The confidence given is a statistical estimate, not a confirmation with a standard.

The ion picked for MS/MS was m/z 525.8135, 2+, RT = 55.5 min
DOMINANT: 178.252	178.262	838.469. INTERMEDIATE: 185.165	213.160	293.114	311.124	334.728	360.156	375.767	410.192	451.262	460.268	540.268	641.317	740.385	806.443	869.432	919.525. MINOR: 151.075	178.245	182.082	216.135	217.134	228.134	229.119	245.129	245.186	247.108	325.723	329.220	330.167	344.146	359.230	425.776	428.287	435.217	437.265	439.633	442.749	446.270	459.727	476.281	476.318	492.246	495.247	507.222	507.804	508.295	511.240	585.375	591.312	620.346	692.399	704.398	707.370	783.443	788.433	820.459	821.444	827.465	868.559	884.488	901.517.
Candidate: VLSKYTNLL
Estimated probability: 0.99
Modifications: none | Formula: C49H83N11O14 | Mass error: +0.3 ppm | Explained intensity: 30% | Bond coverage: 6 of 8 | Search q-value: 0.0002
What each peak is:
a2	185.165
b2	213.160
y2	245.186
internal-LSK	329.220
y3	359.230
b4	428.287
b8-H2O^2	451.262
y8^2	476.281
internal-YTNL	492.246
b6	692.399
b7-H2O	788.433
b7	806.443
y7-H2O	820.459
y7-NH3	821.444
y7	838.469
b8-H2O	901.517
b8	919.525
Looks chimeric with: VEDPVTVEY [z=2] - y1 182.082, b2 229.119, y2 311.124, b3 344.146, y3 410.192, y4 511.240, b5 540.268, b6 641.317, b7 740.385, b8 869.432

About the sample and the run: The sample was taken from Homo sapiens. Experimental condition: material: brain tumor tissue; clinical group: medulloblastoma; extract: HLA class I immunoprecipitation (W6/32). No protease was added before measurement. Instrument: Orbitrap Fusion Lumos (fragmentation by CID).